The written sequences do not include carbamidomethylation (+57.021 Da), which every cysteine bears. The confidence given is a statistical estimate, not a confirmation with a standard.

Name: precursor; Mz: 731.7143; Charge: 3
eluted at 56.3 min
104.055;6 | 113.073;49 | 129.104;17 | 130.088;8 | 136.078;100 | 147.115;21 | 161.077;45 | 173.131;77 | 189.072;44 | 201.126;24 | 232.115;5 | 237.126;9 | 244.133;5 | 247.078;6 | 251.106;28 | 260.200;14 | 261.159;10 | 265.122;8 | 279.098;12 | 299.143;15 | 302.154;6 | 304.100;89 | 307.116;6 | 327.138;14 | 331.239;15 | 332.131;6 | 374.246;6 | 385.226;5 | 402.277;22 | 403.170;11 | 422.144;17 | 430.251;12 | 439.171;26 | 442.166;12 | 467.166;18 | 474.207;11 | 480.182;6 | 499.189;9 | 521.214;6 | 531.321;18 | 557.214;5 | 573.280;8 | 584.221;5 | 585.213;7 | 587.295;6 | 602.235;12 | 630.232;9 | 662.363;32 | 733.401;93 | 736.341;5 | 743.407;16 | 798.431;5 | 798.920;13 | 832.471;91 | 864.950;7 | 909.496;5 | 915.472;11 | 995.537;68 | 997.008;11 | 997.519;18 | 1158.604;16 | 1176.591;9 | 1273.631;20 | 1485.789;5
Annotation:
- 147.115: y1
- 261.159: y2
- 374.246: y3
- 1176.591: y9
- 1485.789: y12
- 743.407: y12++
- 864.950: y14++
- 915.472: y15++
- 997.008: y16++
- 201.126: b2
- 129.104: y1-H2O
- 130.088: y1-NH3
- 244.133: y2-NH3
- 798.431: y13-H2O++
- 798.920: y13-NH3++
- 173.131: a2
- 104.055: imm(M)
- 136.078: imm(Y)
First choice: SLYTDQPIVHEYLMELNK - 90%
Elemental formula: C99H153N23O31S
Explained intensity: 27%
Source protein: Alpha,alpha-phosphotrehalase (treC, A0A7Z8D0K5)
Species: Carnobacterium divergens
Observed mass: 2192.121 Da
Probable second peptide in the scan: GMDYYVAMEAALK (2+), giving b2 189.072, y2 260.200, b3 304.100, y3 331.239, y4 402.277, b4 467.166, y5 531.321, b5 630.232, y6 662.363, y7 733.401, y8 832.471, y9 995.537, y10 1158.604, y11 1273.631

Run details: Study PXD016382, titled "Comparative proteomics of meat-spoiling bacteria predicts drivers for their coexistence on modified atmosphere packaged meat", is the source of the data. Proteolytic enzyme: trypsin. The measurements used Q Exactive HF-X as the mass spectrometer and HCD for fragmentation.